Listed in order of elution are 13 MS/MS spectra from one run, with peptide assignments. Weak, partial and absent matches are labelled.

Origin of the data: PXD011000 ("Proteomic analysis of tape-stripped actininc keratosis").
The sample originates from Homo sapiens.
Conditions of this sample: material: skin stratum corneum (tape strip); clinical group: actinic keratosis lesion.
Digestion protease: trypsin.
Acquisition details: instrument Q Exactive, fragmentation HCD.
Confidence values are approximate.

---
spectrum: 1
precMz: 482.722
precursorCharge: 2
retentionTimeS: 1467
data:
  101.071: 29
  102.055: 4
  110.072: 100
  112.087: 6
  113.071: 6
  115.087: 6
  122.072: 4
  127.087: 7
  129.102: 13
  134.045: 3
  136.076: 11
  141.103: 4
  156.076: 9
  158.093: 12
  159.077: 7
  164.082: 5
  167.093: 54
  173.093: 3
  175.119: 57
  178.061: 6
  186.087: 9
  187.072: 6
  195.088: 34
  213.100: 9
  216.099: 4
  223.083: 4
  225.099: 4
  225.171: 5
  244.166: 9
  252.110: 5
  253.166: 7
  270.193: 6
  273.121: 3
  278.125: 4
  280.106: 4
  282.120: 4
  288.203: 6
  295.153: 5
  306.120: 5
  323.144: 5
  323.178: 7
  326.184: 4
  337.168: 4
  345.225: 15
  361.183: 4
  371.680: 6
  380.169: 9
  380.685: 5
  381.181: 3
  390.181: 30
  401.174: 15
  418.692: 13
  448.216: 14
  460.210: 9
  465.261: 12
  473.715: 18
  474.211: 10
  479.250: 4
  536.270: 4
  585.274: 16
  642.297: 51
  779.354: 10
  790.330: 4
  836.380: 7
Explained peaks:
y1 +R 175.12
y3 +AD 361.18
y4 +S 448.22
y5 +H 585.27
y6 +G 642.30
y7 +H 779.35
y7++ 390.18
y8 +G 836.38
y8++ 418.69
b2 +[Carbamidomethyl]-AG 186.09
b3 +H 323.14
b4 +G 380.17
b8 790.33
y2-NH3 273.12
y4-NH3++ 216.10
y7-H2O++ 381.18
a1 101.07
a2 158.09
a3 295.15
parent-H2O++ 473.72
parent-NH3++ 474.21
SA internal 159.08
GH-CO internal 167.09
AD internal 187.07
GH internal 195.09
HS internal 225.10
GHG internal 252.11
GHS internal 282.12
H immonium 110.07
R-NH3 immonium 112.09
Proposed sequence: [Carbamidomethyl]-AGHGHSADR
Probability correct: 90%
Alternatives: none found
Monoisotopic mass: 963.4271 Da | Share of listed intensity explained: 70% | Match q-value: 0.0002 | Organism: Homo sapiens | Residues the ladder does not order: A7-D8

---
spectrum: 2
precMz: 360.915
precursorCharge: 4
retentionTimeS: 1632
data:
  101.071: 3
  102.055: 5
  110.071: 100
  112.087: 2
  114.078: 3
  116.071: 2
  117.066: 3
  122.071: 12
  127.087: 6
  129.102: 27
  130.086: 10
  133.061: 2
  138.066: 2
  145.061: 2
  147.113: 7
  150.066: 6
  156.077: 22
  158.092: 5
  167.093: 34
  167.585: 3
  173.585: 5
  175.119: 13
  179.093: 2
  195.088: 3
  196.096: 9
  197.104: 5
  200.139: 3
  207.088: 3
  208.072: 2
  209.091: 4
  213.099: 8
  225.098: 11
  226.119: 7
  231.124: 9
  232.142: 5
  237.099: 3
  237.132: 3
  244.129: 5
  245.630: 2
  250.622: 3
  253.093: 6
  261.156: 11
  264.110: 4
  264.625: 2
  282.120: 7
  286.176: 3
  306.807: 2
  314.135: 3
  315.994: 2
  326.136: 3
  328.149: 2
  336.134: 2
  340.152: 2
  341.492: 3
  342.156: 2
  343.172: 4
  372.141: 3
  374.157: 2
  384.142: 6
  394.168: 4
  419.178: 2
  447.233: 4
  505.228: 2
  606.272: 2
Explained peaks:
y1 +K 147.11
y2 +N 261.16
y4 +ED 505.23
y8+++ 341.49
b1 +[Carbamidomethyl]-H 195.09
b2 +S 282.12
b3 +H 419.18
b5++ +HD 336.13
b9+++ 394.17
y1-H2O 129.10
y1-NH3 130.09
y2-NH3 244.13
b2-H2O 264.11
a1 167.09
SH-CO internal 197.10
SH-H2O internal 207.09
SH internal 225.10
HD internal 253.09
E immonium 102.06
H immonium 110.07
Proposed sequence: [Carbamidomethyl]-HSHHDKHEDNK
Probability correct: 65%
Alternatives: H[Carbamidomethyl]SHHDKHEDNK (prob. 15%); HSH[Carbamidomethyl]HDKHEDNK (prob. 10%); none of these (prob. 10%)
Organism: Homo sapiens

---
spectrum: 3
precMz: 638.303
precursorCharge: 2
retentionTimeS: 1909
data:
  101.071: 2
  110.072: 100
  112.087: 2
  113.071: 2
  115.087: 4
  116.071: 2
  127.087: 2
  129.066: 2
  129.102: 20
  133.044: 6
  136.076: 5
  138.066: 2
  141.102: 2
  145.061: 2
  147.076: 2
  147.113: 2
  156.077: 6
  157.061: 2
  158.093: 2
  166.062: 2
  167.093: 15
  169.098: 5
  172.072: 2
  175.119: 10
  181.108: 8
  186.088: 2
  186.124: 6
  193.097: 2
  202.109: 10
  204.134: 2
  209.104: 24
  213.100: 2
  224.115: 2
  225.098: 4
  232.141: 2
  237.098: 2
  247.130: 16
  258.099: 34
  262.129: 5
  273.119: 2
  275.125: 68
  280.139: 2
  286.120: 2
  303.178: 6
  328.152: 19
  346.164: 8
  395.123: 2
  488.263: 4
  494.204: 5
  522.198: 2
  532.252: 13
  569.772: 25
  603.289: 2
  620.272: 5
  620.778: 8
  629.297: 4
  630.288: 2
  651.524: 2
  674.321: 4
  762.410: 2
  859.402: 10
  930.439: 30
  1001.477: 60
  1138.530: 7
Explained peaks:
y1 +R 175.12
y2 +G 232.14
y3 +A 303.18
y6 +GNE 603.29
y7 +A 674.32
y9 +GQ 859.40
y10 +A 930.44
y11 +A 1001.48
y12 +H 1138.53
y12++ 569.77
b2 +HH 275.13
b3 +A 346.16
y1-NH3 158.09
b3-H2O 328.15
a2 247.13
parent-H2O++ 629.30
AG internal 129.07
GN internal 172.07
HA-CO internal 181.11
GQ internal 186.09
HA internal 209.10
HAA internal 280.14
Q immonium 101.07
H immonium 110.07
R-NH3 immonium 112.09
Proposed sequence: HHAAGQAGNEAGR
Probability correct: 99%
Alternatives: none found
Monoisotopic mass: 1274.5864 Da | Share of listed intensity explained: 68% | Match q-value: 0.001 | Organism: Homo sapiens | Residues the ladder does not order: G5-Q6, G8-E10

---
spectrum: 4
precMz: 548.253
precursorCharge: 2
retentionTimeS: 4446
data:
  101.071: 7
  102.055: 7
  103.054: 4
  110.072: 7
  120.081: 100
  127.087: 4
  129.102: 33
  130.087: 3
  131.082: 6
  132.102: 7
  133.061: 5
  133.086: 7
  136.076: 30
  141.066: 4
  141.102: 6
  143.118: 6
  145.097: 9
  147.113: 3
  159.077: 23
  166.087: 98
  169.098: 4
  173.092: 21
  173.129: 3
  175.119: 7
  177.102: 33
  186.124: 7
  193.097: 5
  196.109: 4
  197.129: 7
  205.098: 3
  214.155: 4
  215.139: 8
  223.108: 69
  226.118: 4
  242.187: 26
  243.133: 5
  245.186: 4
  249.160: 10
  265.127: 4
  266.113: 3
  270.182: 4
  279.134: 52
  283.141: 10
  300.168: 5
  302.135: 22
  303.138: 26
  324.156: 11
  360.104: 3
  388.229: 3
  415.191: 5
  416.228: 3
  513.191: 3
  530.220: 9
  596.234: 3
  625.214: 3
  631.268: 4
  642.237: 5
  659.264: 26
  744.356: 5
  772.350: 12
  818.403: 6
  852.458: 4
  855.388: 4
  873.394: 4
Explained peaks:
y1 +F 166.09
y2 +G 223.11
y3 +T 324.16
b2 +[Carbamidomethyl]-NK 300.17
b3 +D 415.19
b4 +D 530.22
b5 +E 659.26
b6 +L 772.35
b7 +T 873.39
y2-H2O 205.10
b2-NH3 283.14
b4-NH3 513.19
b5-NH3 642.24
b7-H2O 855.39
a5 631.27
a6 744.36
TG-CO internal 131.08
TG-H2O internal 141.07
TG internal 159.08
LT-H2O internal 197.13
LT internal 215.14
EL internal 243.13
DDE internal 360.10
E immonium 102.06
F immonium 120.08
Proposed sequence: [Carbamidomethyl]-NKDDELTGF
Probability correct: 70%
Alternatives: none of these (prob. 30%)

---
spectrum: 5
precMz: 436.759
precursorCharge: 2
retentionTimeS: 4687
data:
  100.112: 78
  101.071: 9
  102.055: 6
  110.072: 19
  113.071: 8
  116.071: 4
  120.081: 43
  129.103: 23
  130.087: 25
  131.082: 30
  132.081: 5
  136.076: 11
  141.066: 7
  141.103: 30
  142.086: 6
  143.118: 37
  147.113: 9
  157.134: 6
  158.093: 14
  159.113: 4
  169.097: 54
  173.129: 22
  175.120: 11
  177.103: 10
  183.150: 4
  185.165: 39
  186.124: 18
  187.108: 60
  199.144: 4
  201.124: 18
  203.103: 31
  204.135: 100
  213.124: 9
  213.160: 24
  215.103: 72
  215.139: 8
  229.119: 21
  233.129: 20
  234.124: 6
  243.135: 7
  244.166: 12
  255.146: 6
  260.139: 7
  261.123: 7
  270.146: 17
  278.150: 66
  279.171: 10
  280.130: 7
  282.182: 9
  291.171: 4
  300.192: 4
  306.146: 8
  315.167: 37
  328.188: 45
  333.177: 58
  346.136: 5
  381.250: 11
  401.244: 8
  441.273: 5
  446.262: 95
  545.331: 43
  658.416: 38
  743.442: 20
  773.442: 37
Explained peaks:
y1 +K 147.11
y2 +E[Carbamidomethyl] 333.18
y3 +L 446.26
y4 +V 545.33
y5 +L 658.42
y6 +D 773.44
b2 +VD 215.10
b3 +L 328.19
y1-H2O 129.10
y1-NH3 130.09
y2-H2O 315.17
a2 187.11
a3 300.19
DLVL internal 441.27
Proposed sequence: VDLVLE[Carbamidomethyl]K
Probability correct: 50%
Alternatives: VDLVLEK[Carbamidomethyl] (prob. 20%); none of these (prob. 30%)

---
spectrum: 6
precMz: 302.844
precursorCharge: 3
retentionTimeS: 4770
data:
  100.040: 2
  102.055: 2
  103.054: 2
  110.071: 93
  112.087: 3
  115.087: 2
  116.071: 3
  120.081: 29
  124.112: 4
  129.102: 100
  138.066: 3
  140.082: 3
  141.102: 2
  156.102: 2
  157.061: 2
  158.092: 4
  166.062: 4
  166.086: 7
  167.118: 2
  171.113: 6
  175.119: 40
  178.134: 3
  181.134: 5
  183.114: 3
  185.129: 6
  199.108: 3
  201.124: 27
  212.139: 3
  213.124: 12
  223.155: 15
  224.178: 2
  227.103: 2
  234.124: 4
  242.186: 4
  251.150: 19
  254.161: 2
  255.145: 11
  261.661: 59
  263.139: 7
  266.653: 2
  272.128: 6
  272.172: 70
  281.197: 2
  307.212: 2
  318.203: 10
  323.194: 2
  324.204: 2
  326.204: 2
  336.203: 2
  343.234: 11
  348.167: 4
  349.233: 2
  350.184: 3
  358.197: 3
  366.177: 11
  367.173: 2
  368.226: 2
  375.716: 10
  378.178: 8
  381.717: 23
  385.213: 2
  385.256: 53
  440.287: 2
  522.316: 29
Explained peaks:
y1 +R 175.12
y2 +P 272.17
y3 +L 385.26
y4 +H 522.32
y4++ 261.66
y5++ +L 318.20
y6++ +D 375.72
b3 +[Carbamidomethyl]-VDL 385.21
y1-NH3 158.09
y2-H2O 254.16
y2-NH3 255.15
y3-NH3 368.23
a1 129.10
LH-CO internal 223.16
LH internal 251.15
DLH internal 366.18
H immonium 110.07
R-NH3 immonium 112.09
Proposed sequence: [Carbamidomethyl]-VDLHLPR
Probability correct: 90%
Alternatives: none found
Monoisotopic mass: 905.5083 Da | Share of listed intensity explained: 70% | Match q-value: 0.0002 | Residues the ladder does not order: none

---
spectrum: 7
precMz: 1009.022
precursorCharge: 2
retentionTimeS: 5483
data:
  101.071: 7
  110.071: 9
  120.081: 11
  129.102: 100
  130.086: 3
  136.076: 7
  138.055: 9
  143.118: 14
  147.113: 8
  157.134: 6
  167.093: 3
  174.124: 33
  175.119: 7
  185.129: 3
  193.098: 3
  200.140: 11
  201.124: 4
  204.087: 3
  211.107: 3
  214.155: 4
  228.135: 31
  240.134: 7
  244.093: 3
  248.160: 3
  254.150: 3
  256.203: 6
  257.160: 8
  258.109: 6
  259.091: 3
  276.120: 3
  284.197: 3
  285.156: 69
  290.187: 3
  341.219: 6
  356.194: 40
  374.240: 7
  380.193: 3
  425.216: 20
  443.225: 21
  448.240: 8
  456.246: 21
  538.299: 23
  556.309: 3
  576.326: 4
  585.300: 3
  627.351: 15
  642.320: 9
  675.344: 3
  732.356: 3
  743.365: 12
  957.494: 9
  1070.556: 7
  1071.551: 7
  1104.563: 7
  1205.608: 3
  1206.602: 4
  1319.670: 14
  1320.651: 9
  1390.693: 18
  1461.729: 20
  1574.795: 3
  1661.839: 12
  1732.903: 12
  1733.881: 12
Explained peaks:
y1 +K 147.11
y2 +T 248.16
y4 +AE 448.24
y5 +H 585.30
y6 +G 642.32
y7 +T 743.37
y9 +TI 957.49
y10 +F 1104.56
y11 +T 1205.61
y12 +N 1319.67
y13 +A 1390.69
y14 +A 1461.73
y15 +L 1574.80
y16 +S 1661.84
y17 +A 1732.90
b2 +[Carbamidomethyl]-VQ 285.16
b3 +A 356.19
b4 +S 443.23
b5 +L 556.31
b6 +A 627.35
y1-NH3 130.09
b4-H2O 425.22
b5-H2O 538.30
a1 129.10
a2 257.16
LA-CO internal 157.13
LA internal 185.13
SL internal 201.12
Q immonium 101.07
H immonium 110.07
F immonium 120.08
y11 isotope 1206.60
Proposed sequence: [Carbamidomethyl]-VQASLAANTFTITGHAETK
Probability correct: 75%
Alternatives: none of these (prob. 25%)

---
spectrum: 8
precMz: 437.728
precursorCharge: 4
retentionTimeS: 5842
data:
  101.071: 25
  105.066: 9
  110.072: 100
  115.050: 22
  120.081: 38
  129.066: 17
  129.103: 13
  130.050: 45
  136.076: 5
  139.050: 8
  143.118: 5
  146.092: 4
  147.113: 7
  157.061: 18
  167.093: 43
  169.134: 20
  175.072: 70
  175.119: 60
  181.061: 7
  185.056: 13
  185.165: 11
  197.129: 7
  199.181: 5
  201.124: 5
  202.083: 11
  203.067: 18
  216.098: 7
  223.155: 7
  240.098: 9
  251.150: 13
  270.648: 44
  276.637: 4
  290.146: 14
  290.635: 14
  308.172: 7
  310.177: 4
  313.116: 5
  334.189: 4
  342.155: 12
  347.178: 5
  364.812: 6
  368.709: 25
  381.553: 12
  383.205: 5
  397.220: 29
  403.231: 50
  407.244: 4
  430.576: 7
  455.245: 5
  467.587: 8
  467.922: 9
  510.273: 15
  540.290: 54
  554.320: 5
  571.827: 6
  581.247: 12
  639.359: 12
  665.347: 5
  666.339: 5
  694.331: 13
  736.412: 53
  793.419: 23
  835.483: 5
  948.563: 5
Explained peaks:
y1 +R 175.12
y2 +D 290.15
y3 +L 403.23
y4 +H 540.29
y4++ 270.65
y5 +V 639.36
y6 +P 736.41
y6++ 368.71
y7 +V 835.48
y8 +L 948.56
y9++ +H[Carbamidomethyl] 571.83
y9+++ 381.55
y10+++ +F 430.58
b2 +DS 203.07
b2-H2O 185.06
b3-H2O 313.12
a2 175.07
VP-CO internal 169.13
VP internal 197.13
SQ internal 216.10
HL-CO internal 223.16
HL internal 251.15
H[Carbamidomethyl]L internal 308.17
PVH internal 334.19
FH[Carbamidomethyl] internal 342.16
H[Carbamidomethyl]LV internal 407.24
FH[Carbamidomethyl]L internal 455.25
Q immonium 101.07
H immonium 110.07
F immonium 120.08
Proposed sequence: DSQQFH[Carbamidomethyl]LVPVHLDR
Probability correct: 90%
Alternatives: none found
Monoisotopic mass: 1746.8802 Da | Share of listed intensity explained: 63% | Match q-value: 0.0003 | Organism: Homo sapiens | Residues the ladder does not order: D1-S2

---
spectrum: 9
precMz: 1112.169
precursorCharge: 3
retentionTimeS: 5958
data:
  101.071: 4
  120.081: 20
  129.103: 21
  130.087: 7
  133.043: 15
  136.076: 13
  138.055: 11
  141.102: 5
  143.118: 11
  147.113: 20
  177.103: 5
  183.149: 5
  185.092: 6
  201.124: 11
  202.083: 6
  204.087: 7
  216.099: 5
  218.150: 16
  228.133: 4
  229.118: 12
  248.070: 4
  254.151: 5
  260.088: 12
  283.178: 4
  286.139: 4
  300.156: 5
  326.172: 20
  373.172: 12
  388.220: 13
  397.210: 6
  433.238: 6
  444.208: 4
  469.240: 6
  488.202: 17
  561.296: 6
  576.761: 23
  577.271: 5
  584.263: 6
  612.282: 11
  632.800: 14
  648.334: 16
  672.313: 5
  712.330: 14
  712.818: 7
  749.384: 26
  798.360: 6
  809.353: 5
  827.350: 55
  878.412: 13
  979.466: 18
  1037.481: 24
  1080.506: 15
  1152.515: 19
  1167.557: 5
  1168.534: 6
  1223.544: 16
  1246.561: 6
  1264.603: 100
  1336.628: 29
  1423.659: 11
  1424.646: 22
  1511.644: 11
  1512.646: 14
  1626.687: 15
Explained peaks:
y1 +K 147.11
y2 +A 218.15
y4 +NT 433.24
y5 +Q 561.30
y6 +S 648.33
y7 +T 749.38
y8 +E 878.41
y9 +T 979.47
y10 +T 1080.51
y11 +S 1167.56
y12 +P 1264.60
y12++ 632.80
y13 +C[Carbamidomethyl] 1424.65
y13++ 712.82
y14 +S 1511.64
y15 +D 1626.69
b2 +[Carbamidomethyl]-KP 283.18
b4 +AD 469.24
b5 +D 584.26
b6 +Q 712.33
b7 +D 827.35
b9 +PI 1037.48
b10 +D 1152.52
b10++ 576.76
b11 +A 1223.54
b11++ 612.28
b12 +L 1336.63
b13 +S 1423.66
b15++ +GD 798.36
y1-H2O 129.10
y1-NH3 130.09
y2-NH3 201.12
b7-H2O 809.35
PS internal 185.09
SQ internal 216.10
ID internal 229.12
SC[Carbamidomethyl] internal 248.07
SGD internal 260.09
GDL internal 286.14
IDA internal 300.16
DPI internal 326.17
LSGD internal 373.17
PIDA internal 397.21
Q immonium 101.07
C(cam) immonium 133.04
y14 isotope 1512.65
Proposed sequence: [Carbamidomethyl]-KPADDQDPIDALSGDLDSC[Carbamidomethyl]PSTTETSQNTAK
Probability correct: 65%
Alternatives: none of these (prob. 35%)

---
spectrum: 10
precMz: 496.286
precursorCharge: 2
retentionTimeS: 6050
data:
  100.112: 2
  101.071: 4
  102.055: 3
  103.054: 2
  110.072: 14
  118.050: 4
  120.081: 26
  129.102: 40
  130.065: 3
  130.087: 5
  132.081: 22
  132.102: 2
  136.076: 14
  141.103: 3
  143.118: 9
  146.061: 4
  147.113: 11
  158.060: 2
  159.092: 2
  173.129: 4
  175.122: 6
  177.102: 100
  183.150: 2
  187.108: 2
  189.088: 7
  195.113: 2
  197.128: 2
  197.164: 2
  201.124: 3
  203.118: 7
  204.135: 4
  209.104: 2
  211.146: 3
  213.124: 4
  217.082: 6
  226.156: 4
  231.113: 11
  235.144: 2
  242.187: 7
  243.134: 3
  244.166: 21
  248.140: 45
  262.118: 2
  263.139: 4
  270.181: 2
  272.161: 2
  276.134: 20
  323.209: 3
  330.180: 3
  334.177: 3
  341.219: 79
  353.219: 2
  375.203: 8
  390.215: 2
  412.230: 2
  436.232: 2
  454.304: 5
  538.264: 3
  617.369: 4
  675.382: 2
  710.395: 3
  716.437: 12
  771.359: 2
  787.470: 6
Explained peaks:
y1 +K 147.11
y2 +P 244.17
y3 +P 341.22
y4 +L 454.30
y5 +Y 617.37
y6 +V 716.44
y7 +A 787.47
b2 +[Carbamidomethyl]-FA 276.13
b3 +V 375.20
b4 +Y 538.26
y1-H2O 129.10
y1-NH3 130.09
y2-H2O 226.16
y3-H2O 323.21
a1 177.10
a2 248.14
LP-CO internal 183.15
PP internal 195.11
LP internal 211.15
VY-CO internal 235.14
VY internal 263.14
AVY internal 334.18
F immonium 120.08
Y immonium 136.08
Proposed sequence: [Carbamidomethyl]-FAVYLPPK
Probability correct: 90%
Alternatives: none found
Monoisotopic mass: 990.5539 Da | Share of listed intensity explained: 72% | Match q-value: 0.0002 | Organism: Homo sapiens | Residues the ladder does not order: none

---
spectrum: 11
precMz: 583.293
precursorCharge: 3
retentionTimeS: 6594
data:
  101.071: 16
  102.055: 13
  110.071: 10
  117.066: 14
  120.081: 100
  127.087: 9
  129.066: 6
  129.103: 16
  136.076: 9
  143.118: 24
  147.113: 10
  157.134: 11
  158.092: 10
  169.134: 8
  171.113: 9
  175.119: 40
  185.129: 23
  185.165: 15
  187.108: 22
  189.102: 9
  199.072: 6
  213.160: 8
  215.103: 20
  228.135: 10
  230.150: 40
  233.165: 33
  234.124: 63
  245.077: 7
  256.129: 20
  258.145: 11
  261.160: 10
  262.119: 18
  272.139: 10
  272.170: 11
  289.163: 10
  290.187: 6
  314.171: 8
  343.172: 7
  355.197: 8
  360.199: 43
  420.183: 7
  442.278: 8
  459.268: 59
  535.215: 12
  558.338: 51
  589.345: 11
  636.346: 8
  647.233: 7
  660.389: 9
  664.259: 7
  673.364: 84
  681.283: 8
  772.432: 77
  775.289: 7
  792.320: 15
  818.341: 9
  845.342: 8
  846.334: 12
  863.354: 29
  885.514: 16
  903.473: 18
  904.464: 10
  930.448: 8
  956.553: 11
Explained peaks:
y1 +R 175.12
y2 +N 289.16
y3 +A 360.20
y4 +V 459.27
y5 +V 558.34
y6 +D 673.36
y7 +V 772.43
y8 +I 885.51
y9 +A 956.55
b2 +[Carbamidomethyl]-GF 262.12
b5 +GTD 535.22
b6 +E 664.26
b7 +Q 792.32
b8 +A 863.35
y1-NH3 158.09
y2-NH3 272.14
y3-NH3 343.17
b7-NH3 775.29
b8-H2O 845.34
b8-NH3 846.33
a2 234.12
VA-CO internal 143.12
AI-CO internal 157.13
VA internal 171.11
AI internal 185.13
IV-CO internal 185.17
VD-CO internal 187.11
IV internal 213.16
VD internal 215.10
DE internal 245.08
VDV internal 314.17
Q immonium 101.07
E immonium 102.06
F immonium 120.08
Proposed sequence: [Carbamidomethyl]-GFGTDEQAIVDVVANR
Probability correct: 55%
Alternatives: none of these (prob. 45%)

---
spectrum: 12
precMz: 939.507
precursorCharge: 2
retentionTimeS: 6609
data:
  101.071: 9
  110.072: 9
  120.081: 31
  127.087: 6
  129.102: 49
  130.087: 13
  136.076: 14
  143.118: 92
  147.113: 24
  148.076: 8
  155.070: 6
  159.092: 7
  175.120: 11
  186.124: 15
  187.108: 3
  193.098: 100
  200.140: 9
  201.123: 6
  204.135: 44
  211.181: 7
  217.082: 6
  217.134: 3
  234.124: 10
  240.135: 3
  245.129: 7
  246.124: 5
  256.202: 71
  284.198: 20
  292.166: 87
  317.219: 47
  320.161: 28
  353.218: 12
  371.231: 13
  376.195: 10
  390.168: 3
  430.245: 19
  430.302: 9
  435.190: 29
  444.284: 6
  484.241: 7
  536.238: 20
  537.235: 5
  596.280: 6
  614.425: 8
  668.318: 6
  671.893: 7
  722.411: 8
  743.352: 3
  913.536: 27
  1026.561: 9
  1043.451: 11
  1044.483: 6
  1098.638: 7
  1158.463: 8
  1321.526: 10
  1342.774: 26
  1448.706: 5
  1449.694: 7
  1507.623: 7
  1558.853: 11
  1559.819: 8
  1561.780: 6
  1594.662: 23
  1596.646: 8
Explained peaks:
y1 +K 147.11
y2 +G 204.14
y3 +L 317.22
y4 +I 430.30
y6 +AL 614.43
y9 +PSD 913.54
y13 1342.77
y13++ 671.89
y14++ +T 722.41
y15 +D 1558.85
b2 +[Carbamidomethyl]-YV 320.16
b3 +D 435.19
b4 +T 536.24
b12++ 668.32
b13 +L 1448.71
b14 +I 1561.78
y1-H2O 129.10
y1-NH3 130.09
y2-H2O 186.12
y2-NH3 187.11
a1 193.10
a2 292.17
DT internal 217.08
PF-CO internal 217.13
PF internal 245.13
ILG internal 284.20
PFGK internal 430.25
PSDAL internal 484.24
F immonium 120.08
Y immonium 136.08
Proposed sequence: [Carbamidomethyl]-YVDTPFGKPSDALILGK
Probability correct: 70%
Alternatives: none of these (prob. 30%)

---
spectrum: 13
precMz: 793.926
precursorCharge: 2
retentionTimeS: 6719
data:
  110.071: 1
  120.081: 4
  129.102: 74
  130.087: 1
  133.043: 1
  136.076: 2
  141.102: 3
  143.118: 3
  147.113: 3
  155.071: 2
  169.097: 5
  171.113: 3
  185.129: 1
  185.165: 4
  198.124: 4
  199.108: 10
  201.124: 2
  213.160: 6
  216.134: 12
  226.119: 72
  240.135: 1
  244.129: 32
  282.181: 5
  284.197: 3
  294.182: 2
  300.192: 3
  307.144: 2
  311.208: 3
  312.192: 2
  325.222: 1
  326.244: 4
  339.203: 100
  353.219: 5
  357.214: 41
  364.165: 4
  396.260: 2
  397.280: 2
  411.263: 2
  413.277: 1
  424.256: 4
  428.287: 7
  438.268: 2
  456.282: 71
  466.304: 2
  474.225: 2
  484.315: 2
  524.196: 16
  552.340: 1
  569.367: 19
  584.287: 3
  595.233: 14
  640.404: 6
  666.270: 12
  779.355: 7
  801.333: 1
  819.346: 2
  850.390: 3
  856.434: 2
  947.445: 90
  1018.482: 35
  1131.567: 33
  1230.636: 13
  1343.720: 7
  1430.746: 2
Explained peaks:
y1 +K 147.11
y2 +C[Carbamidomethyl] 307.14
y3 +G 364.17
y4 +C[Carbamidomethyl] 524.20
y5 +A 595.23
y6 +A 666.27
y7 +L 779.36
y8 +A 850.39
y9 +P 947.45
y9++ 474.23
y10 +A 1018.48
y11 +L 1131.57
y12 +V 1230.64
y13 +L 1343.72
y14 +S 1430.75
b2 +[Carbamidomethyl]-VS 244.13
b3 +L 357.21
b4 +V 456.28
b5 +L 569.37
b6 +A 640.40
y1-NH3 130.09
b2-H2O 226.12
b3-H2O 339.20
b4-H2O 438.27
a1 129.10
a2 216.13
a4 428.29
AP-CO internal 141.10
AP internal 169.10
LA internal 185.13
LV-CO internal 185.17
SL internal 201.12
LV internal 213.16
APA internal 240.14
LAP internal 282.18
VLA internal 284.20
SLV internal 300.19
LVL internal 326.24
LAPA internal 353.22
LVLA internal 397.28
SLVL internal 413.28
PALAA internal 424.26
PALAAC[Carbamidomethyl] internal 584.29
C(cam) immonium 133.04
Proposed sequence: [Carbamidomethyl]-VSLVLAPALAAC[Carbamidomethyl]GC[Carbamidomethyl]K
Probability correct: 85%
Alternatives: none of these (prob. 15%)
Monoisotopic mass: 1585.8320 Da | Share of listed intensity explained: 94% | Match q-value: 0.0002 | Organism: Homo sapiens | Residues the ladder does not order: none